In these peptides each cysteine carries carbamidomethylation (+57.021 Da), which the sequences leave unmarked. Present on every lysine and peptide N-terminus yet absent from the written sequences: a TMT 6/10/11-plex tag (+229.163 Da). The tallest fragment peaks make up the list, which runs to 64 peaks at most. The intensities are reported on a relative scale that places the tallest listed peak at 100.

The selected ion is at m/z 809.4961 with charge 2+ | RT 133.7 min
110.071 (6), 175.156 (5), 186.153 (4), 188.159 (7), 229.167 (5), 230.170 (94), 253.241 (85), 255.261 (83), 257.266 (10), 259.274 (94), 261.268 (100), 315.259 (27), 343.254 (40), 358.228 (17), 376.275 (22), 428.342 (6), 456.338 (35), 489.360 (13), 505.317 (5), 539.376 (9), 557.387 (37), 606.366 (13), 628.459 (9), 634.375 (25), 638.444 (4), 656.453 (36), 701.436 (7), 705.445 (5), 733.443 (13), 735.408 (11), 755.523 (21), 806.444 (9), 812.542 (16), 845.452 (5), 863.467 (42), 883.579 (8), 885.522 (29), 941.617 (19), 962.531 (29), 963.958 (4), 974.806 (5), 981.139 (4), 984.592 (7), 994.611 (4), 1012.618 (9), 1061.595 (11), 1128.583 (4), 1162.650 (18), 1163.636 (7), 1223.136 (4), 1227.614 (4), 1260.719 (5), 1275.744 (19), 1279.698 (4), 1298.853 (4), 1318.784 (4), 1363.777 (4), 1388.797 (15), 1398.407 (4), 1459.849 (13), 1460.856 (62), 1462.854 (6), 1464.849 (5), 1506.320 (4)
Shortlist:
  LITVVGAETEK [0.99]
Molecular formula: C67[13C]8H130N14[15N]2O22; Error: +1.3 ppm; Bonds covered: 10 of 10; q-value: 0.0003; Neutral mass: 1616.978 Da; Stretches of unproven order: none
Fragment annotation: 376.28 -> y(1), 505.32 -> y(2), 606.37 -> y(3), 735.41 -> y(4), 806.44 -> y(5), 863.47 -> y(6), 962.53 -> y(7), 1061.60 -> y(8), 1162.65 -> y(9), 1275.74 -> y(10), 343.25 -> b(1), 456.34 -> b(2), 557.39 -> b(3), 656.45 -> b(4), 755.52 -> b(5), 812.54 -> b(6), 883.58 -> b(7), 1012.62 -> b(8), 845.45 -> y(6)-H2O, 539.38 -> b(3)-H2O, 638.44 -> b(4)-H2O, 994.61 -> b(8)-H2O, 315.26 -> a(1), 428.34 -> a(2), 628.46 -> a(4), 230.17 -> intact tag

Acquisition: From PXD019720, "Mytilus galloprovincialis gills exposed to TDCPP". Sample organism: Mytilus galloprovincialis. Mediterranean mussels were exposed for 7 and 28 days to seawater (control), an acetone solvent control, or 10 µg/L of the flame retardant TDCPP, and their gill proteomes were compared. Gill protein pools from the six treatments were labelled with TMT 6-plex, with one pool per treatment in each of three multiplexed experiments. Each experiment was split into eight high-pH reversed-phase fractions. The sample: run type: fraction series; material: gills; mixed conditions: control, solvent control (acetone) and TDCPP 10 µg/L at 7 and 28 days; extract: high pH reversed-phase peptide fraction; fraction: fraction 5. The proteins had been digested by trypsin. Analysis was carried out on LTQ Orbitrap Elite.